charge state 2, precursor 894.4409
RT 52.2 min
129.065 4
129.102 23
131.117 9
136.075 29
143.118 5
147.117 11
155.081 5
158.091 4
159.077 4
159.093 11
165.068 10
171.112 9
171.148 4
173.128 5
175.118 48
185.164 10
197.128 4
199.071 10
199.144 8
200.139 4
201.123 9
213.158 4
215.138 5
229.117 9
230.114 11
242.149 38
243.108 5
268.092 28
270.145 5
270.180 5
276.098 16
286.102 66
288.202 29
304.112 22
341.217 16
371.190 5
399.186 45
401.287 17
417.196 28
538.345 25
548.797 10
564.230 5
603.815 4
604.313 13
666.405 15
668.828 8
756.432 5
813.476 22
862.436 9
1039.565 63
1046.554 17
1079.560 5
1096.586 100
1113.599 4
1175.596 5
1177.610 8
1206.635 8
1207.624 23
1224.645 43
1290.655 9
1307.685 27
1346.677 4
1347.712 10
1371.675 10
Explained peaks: y1 +R 175.118; y2 +L 288.202; y3 +I 401.287; y4 +H 538.345; y5 +Q 666.405; y6 +F 813.476; y8 +PE 1039.565; y9 +G 1096.586; y9²⁺ 548.797; y10 +Q 1224.645; y11 +M[+15.9949] 1371.675; b3 +[+42.0106]-SSS 304.112; b4 +L 417.196; b5 +M[+15.9949] 564.230; y1-NH3 158.091; y9-NH3 1079.560; y10-H2O 1206.635; y10-NH3 1207.624; y10-H2O²⁺ 603.815; y10-NH3²⁺ 604.313; y11-CH4SO 1307.685; b2-H2O 199.071; b3-H2O 286.102; b4-H2O 399.186; precursor-CH4SO²⁺ 862.436; internal GP 155.081; internal SL-CO 173.128; internal SL 201.123; internal M[+15.9949]Q 276.098
Peptide call: [+42.0106]-SSSLM[+15.9949]QGPEFQHILR, probability 0.99
Intensity explained: 66% | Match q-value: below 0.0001 | Protein: 40S ribosomal protein S18 (PHATRDRAFT_30486, B7GB86) | Position in protein: 2-16 | Residues the ladder does not order: S1-S3, P8-E9

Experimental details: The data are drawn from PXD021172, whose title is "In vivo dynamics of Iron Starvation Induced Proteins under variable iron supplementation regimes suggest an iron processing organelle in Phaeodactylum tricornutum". Taxon: Phaeodactylum tricornutum. Experimental condition: material: cells. The protease here was trypsin. For these measurements the instrument was Q Exactive Plus.